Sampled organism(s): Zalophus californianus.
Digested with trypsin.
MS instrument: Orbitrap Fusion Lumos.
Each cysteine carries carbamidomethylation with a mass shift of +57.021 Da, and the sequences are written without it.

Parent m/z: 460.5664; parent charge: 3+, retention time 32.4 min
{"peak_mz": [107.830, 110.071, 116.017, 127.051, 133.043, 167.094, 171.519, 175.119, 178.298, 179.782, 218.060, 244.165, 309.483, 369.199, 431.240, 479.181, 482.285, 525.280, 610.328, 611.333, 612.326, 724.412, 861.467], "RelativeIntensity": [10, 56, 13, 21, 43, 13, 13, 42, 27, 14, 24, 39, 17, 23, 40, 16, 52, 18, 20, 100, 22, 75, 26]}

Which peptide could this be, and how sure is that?
CGISTHIEIGHR (prob. 99%)

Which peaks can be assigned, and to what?
110.071 -> Imm-H | 133.043 -> a1 | 175.119 -> y1 | 218.060 -> b2 | 369.199 -> y3 | 431.240 -> y7(2+) | 482.285 -> y4 | 525.280 -> y9(2+) | 610.328 -> y11(2+) | 611.333 -> y5 | 724.412 -> y6 | 861.467 -> y7

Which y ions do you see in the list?
y1, y3, y4, y5, y6, y7, y9 and y11.

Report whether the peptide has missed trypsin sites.
Zero missed sites.

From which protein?
Phosphatidylinositol-glycan-specific phospholipase D (GPLD1, A0A6J2DMD4), residues 27 to 38.